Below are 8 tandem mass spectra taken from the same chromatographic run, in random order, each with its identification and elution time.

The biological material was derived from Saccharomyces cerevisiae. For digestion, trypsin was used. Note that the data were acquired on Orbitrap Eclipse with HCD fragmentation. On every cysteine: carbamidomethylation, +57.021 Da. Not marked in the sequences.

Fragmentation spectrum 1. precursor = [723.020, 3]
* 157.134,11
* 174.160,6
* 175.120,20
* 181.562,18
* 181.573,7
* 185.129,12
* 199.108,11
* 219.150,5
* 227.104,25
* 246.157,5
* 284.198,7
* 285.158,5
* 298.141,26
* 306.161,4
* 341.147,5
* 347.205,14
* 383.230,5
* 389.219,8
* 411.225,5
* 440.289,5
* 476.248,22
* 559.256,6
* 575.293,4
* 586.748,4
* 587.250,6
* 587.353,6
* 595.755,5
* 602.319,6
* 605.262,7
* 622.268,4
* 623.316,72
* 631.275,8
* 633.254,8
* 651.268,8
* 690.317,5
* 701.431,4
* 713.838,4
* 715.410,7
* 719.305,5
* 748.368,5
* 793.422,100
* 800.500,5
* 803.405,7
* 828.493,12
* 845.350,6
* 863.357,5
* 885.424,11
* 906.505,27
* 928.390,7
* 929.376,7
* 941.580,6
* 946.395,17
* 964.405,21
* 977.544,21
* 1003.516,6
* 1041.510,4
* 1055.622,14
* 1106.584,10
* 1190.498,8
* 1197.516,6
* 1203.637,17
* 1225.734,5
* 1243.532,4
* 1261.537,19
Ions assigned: y1+ +R = 175.120, y2+ +A = 246.157, y3+ +T = 347.205, y4+ +E = 476.248, y5+ +F = 623.316, y7+ +AV = 793.422, y8+ +I = 906.505, y9+ +A = 977.544, y10+ +E = 1106.584, y11+ +P = 1203.637, y11++ = 602.319, b2+ +IA = 185.129, b7+ = 719.305, b9+ +GS = 863.357, b10+ +T = 964.405, b12+ +PE = 1190.498, b13+ +A = 1261.537, b9-H2O+ = 845.350, b10-H2O+ = 946.395, b13-H2O+ = 1243.532, a2+ = 157.134, internal TP = 199.108, internal PE = 227.104, internal IAV = 284.198, internal PEA = 298.141, internal PEAI = 411.225
Peptide candidates:
* IAEGSNM[Oxidation]GSTPEAIAVFETAR (confident, 98%)
Elution time: 63.3 minutes

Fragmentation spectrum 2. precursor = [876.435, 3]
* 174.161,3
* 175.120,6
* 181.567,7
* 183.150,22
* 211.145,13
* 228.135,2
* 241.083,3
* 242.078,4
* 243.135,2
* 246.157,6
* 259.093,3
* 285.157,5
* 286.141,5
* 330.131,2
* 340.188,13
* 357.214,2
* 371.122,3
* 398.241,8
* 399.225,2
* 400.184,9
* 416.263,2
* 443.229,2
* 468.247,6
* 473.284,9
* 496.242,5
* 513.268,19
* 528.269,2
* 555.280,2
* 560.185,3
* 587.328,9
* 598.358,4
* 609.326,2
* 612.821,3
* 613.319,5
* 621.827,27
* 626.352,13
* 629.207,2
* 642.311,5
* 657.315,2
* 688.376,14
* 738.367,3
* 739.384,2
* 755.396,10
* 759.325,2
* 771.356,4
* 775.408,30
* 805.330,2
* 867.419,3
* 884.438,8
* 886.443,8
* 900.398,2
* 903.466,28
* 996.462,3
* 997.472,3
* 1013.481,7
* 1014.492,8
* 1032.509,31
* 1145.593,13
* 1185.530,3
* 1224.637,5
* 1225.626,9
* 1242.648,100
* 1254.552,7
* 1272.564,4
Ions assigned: y1+ +R = 175.120, y2+ +A = 246.157, y3+ +K[Acetyl] = 416.263, y4+ +G = 473.284, y5+ +N = 587.328, y6+ +T = 688.376, y7+ +S = 775.408, y8+ +Q = 903.466, y9+ +E = 1032.509, y10+ +L = 1145.593, y11+ +P = 1242.648, y11++ = 621.827, b2+ +IN = 228.135, b3+ +K[Acetyl] = 398.241, b4+ +D = 513.268, b5+ +I = 626.352, b6+ +E = 755.396, b7+ +E = 884.438, b8+ +E = 1013.481, b10+ +GD = 1185.530, b11+ +S = 1272.564, y8-NH3+ = 886.443, y8-H2O++ = 443.229, y9-H2O+ = 1014.492, y11-H2O+ = 1224.637, y11-NH3+ = 1225.626, y11-H2O++ = 612.821, y11-NH3++ = 613.319, b4-NH3+ = 496.242, b5-NH3+ = 609.326, b6-NH3+ = 738.367, b7-NH3+ = 867.419, b8-NH3+ = 996.462, b11-H2O+ = 1254.552, a5+ = 598.358, internal IP-CO = 183.150, internal IP = 211.145, internal EE-H2O = 241.083, internal IE = 243.135, internal EE = 259.093, internal NK[Acetyl] = 285.157, internal K[Acetyl]D = 286.141, internal PLE = 340.188, internal K[Acetyl]DI = 399.225, internal NK[Acetyl]D = 400.184, internal PLEQ = 468.247, internal K[Acetyl]DIE = 528.269, internal PLEQS = 555.280, b8-NH3+ 13C = 997.472
Peptide candidates:
* INK[Acetyl]DIEEEGDSIPLEQSTNGK[Acetyl]AR (probable, 90%)
Elution time: 53.7 minutes

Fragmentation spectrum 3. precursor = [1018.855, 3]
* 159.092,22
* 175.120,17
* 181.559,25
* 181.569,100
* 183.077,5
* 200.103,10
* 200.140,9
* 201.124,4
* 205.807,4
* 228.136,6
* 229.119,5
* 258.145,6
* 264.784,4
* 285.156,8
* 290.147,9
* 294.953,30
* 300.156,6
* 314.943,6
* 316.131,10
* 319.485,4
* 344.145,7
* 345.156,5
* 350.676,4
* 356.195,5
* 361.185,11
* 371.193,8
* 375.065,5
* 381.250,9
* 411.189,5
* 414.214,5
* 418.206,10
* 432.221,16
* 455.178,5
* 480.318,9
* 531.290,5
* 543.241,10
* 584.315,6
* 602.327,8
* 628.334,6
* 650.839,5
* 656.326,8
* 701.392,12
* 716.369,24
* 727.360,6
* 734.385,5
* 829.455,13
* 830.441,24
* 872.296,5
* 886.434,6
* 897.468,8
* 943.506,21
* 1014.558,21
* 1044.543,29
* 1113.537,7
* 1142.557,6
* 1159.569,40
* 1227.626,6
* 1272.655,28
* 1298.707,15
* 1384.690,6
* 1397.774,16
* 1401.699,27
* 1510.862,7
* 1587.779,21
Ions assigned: y1+ +R = 175.120, y2+ +D = 290.147, y3+ +A = 361.185, y4+ +A = 432.221, y5+ +K[Acetyl] = 602.327, y6+ +N = 716.369, y7+ +I = 829.455, y9+ +TN = 1044.543, y10+ +D = 1159.569, y11+ +L = 1272.655, y12+ +E = 1401.699, y13+ +W = 1587.779, b2+ +AQ = 200.103, b5+ +LDD = 543.241, b6+ +I = 656.326, b7+ +A = 727.360, b8+ +K[Acetyl] = 897.468, b13++ = 734.385, y4-H2O+ = 414.214, y5-H2O+ = 584.315, b2-NH3+ = 183.077, b4-NH3+ = 411.189, a6+ = 628.334, internal NI-CO = 200.140, internal SL = 201.124, internal NI = 228.136, internal LD = 229.119, internal K[Acetyl]S = 258.145, internal NK[Acetyl] = 285.156, internal DIA = 300.156, internal WE = 316.131, internal LDD = 344.145, internal NK[Acetyl]A = 356.195, internal LEQ = 371.193, immonium W = 159.092
Peptide candidates:
* AQLDDIAK[Acetyl]SLEQLWELDTNINK[Acetyl]AADR (probable, 90%)
Elution time: 106.0 minutes

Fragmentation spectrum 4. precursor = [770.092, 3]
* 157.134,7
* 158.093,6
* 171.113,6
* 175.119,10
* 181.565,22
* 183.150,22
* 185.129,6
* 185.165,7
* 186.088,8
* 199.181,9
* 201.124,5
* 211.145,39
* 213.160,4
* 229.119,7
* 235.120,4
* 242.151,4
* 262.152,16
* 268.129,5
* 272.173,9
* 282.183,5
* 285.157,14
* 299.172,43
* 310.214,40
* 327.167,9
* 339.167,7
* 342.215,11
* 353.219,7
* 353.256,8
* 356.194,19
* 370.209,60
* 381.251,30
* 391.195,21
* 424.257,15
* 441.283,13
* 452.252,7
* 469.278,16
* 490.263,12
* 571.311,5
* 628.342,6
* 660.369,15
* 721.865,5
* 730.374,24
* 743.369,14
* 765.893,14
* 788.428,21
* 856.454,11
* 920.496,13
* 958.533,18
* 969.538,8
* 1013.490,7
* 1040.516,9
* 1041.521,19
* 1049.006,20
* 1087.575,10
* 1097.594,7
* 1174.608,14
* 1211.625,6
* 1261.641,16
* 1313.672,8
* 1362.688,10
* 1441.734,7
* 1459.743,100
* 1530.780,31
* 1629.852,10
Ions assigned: y1+ +R = 175.119, y2+ +S = 262.152, y3+ +E = 391.195, y4+ +V = 490.263, y5+ +K[Acetyl] = 660.369, y6+ +Q = 788.428, y7+ +K[Acetyl] = 958.533, y8+ +E = 1087.575, y9+ +S = 1174.608, y10+ +S = 1261.641, y11+ +T = 1362.688, y12+ +P = 1459.743, y12++ = 730.374, y13+ +A = 1530.780, y13++ = 765.893, y14+ +V = 1629.852, y16++ +PL = 920.496, b2+ +AL = 185.129, b3+ +N = 299.172, b4+ +A = 370.209, b5+ +V = 469.278, y1-NH3+ = 158.093, y12-H2O+ = 1441.734, y12-NH3++ = 721.865, b5-NH3+ = 452.252, a2+ = 157.134, a4+ = 342.215, a5+ = 441.283, internal AV = 171.113, internal PL-CO = 183.150, internal LV-CO = 185.165, internal NA = 186.088, internal VE-CO = 201.124, internal PL = 211.145, internal LV = 213.160, internal VE = 229.119, internal NAV = 285.157, internal VPL = 310.214, internal AVPL = 381.251
Peptide candidates:
* ALNAVPLVAPTSSEK[Acetyl]QK[Acetyl]VESR (probable, 90%)
Elution time: 62.4 minutes

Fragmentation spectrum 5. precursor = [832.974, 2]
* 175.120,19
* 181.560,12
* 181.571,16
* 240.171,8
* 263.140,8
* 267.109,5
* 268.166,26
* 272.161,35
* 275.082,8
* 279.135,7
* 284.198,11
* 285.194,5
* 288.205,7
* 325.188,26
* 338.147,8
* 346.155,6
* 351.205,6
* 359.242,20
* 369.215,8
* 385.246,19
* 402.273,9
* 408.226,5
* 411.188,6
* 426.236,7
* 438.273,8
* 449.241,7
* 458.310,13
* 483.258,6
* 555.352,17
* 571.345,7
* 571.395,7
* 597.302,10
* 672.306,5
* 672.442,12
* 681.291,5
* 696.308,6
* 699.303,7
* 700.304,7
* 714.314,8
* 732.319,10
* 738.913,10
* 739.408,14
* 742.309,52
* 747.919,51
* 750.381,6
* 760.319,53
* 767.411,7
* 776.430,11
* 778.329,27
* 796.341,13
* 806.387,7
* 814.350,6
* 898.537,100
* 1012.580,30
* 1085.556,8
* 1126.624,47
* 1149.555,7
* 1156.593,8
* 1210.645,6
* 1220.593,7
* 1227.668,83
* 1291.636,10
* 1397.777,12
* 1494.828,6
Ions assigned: y1+ +R = 175.120, y2+ +L = 288.205, y3+ +A = 359.242, y4+ +V = 458.310, y5+ +L = 571.395, y6+ +T = 672.442, y8+ +PE = 898.537, y9+ +N = 1012.580, y10+ +N = 1126.624, y11+ +T = 1227.668, y12+ +K[Acetyl] = 1397.777, y13+ +P = 1494.828, y13++ = 747.919, y14++ +G = 776.430, b3+ +IGP = 268.166, b4+ +K[Acetyl] = 438.273, b7+ +TNN = 767.411, y11-NH3+ = 1210.645, y13-H2O++ = 738.913, y13-NH3++ = 739.408, b7-NH3+ = 750.381, a3+ = 240.171, internal K[Acetyl]T = 272.161, internal LVA = 284.198, internal GPK[Acetyl] = 325.188, internal PK[Acetyl]T-H2O = 351.205, internal PK[Acetyl]T = 369.215, internal TLVA = 385.246, internal GPK[Acetyl]T = 426.236, internal PK[Acetyl]TN = 483.258, internal PK[Acetyl]TNN = 597.302
Peptide candidates:
* IGPK[Acetyl]TNNPETLVALR (confident, 99%)
Elution time: 58.9 minutes

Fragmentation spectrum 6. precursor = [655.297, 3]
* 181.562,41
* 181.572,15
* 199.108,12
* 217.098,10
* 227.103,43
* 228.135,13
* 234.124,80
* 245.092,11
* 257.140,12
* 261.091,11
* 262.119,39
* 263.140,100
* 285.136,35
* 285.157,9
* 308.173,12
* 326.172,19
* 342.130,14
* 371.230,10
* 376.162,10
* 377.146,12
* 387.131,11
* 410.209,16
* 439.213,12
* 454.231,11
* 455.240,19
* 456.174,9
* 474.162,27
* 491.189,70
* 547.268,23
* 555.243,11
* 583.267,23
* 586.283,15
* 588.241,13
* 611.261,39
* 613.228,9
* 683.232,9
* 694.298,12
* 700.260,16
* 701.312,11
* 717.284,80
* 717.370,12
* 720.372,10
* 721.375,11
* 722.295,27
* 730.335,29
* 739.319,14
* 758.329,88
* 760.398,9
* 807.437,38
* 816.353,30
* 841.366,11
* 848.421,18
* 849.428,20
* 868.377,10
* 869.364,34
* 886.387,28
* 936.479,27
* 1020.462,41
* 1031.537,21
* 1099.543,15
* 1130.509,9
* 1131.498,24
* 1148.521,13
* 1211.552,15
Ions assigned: y2+ +PF = 263.140, y3+ +F = 410.209, y4+ +H = 547.268, y5+ +K[Acetyl] = 717.370, y6+ +M = 848.421, y8+ +GD = 1020.462, y9+ +Q = 1148.521, b2+ +NF = 262.119, b3+ +N = 376.162, b4+ +D = 491.189, b5+ +P = 588.241, b6+ +E = 717.284, b7+ +V = 816.353, y9-H2O+ = 1130.509, y9-NH3+ = 1131.498, b2-NH3+ = 245.092, b4-NH3+ = 474.162, b6-NH3+ = 700.260, a2+ = 234.124, internal PE-CO = 199.108, internal PE = 227.103, internal VQ = 228.135, internal HF-CO = 257.140, internal HF = 285.136, internal VQG = 285.157, internal K[Acetyl]H = 308.173, internal PEV = 326.172, internal DPE = 342.130, internal FND = 377.146, internal MK[Acetyl]H = 439.213, internal PEVQ = 454.231, internal K[Acetyl]HF = 455.240, internal NDPE = 456.174, internal MK[Acetyl]HF = 586.283, y6+ 13C = 849.428
Peptide candidates:
* NFNDPEVQGDMK[Acetyl]HFPF (confident, 99%)
Elution time: 76.2 minutes

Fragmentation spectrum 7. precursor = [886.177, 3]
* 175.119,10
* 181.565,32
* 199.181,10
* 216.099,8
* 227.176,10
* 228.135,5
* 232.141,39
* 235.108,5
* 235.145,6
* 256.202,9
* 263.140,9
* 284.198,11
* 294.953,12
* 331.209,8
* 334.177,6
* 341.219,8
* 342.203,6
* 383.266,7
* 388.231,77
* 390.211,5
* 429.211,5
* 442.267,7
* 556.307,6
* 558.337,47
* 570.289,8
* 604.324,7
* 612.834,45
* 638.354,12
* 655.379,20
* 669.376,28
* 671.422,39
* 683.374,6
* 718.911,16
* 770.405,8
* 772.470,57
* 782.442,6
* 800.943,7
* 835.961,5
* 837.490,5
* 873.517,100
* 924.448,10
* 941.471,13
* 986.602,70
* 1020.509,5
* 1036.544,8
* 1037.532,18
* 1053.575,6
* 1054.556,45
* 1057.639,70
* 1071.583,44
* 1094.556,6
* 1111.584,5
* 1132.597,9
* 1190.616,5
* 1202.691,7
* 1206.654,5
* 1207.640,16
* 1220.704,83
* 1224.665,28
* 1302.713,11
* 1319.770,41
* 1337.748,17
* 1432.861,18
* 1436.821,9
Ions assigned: y1+ +R = 175.119, y2+ +G = 232.141, y3+ +V = 331.209, y4+ +G = 388.231, y5+ +K[Acetyl] = 558.337, y6+ +I = 671.422, y7+ +T = 772.470, y8+ +T = 873.517, y9+ +L = 986.602, y10+ +A = 1057.639, y11+ +Y = 1220.704, y12+ +V = 1319.770, y13+ +I = 1432.861, b2+ +LL = 227.176, b3+ +N = 341.219, b4+ +T = 442.267, b5+ +N = 556.307, b6+ +V = 655.379, b7+ +D = 770.405, b9+ +GN = 941.471, b10+ +I = 1054.556, b11+ +K[Acetyl] = 1224.665, b11++ = 612.834, b12+ +I = 1337.748, b12++ = 669.376, b13+ +V = 1436.821, b13++ = 718.911, b15++ +YA = 835.961, y11-H2O+ = 1202.691, b6-NH3+ = 638.354, b9-NH3+ = 924.448, b10-H2O+ = 1036.544, b10-NH3+ = 1037.532, b11-H2O+ = 1206.654, b11-NH3+ = 1207.640, b11-NH3++ = 604.324, a2+ = 199.181, internal NT = 216.099, internal LN = 228.135, internal YA = 235.108, internal VY-CO = 235.145, internal IK[Acetyl]-CO = 256.202, internal VY = 263.140, internal IK[Acetyl] = 284.198, internal VYA = 334.177, internal K[Acetyl]IV = 383.266, internal NTNV = 429.211
Peptide candidates:
* LLNTNVDGNIK[Acetyl]IVYALTTIK[Acetyl]GVGR (probable, 90%)
Elution time: 101.7 minutes

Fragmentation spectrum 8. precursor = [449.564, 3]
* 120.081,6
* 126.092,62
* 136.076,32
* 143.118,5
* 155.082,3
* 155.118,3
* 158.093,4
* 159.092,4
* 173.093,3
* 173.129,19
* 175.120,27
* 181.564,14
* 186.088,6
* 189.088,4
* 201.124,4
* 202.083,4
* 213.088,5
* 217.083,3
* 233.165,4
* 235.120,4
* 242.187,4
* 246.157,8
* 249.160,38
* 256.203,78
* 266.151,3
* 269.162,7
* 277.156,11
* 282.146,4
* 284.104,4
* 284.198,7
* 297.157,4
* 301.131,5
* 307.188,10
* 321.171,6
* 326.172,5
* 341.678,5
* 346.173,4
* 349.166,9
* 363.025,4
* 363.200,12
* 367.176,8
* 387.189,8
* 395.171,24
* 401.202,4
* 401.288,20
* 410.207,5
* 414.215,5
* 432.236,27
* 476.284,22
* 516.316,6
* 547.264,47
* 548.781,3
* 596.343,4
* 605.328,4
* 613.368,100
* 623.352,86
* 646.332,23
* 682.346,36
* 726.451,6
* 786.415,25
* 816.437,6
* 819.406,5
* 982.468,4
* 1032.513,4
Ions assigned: y1+ +R = 175.120, y2+ +A = 246.157, y3+ +W = 432.236, y4+ +D = 547.264, y5+ +V = 646.332, y6+ +K[Acetyl] = 816.437, y8+ +SE = 1032.513, b3+ +GGS = 202.083, y1-NH3+ = 158.093, b4-H2O+ = 297.157, immonium K(ac)-NH3 = 126.092, immonium K(ac) = 143.118, immonium W = 159.092
Peptide candidates:
* GGSISEK[Acetyl]VDWAR (confident, 99%)
Elution time: 49.8 minutes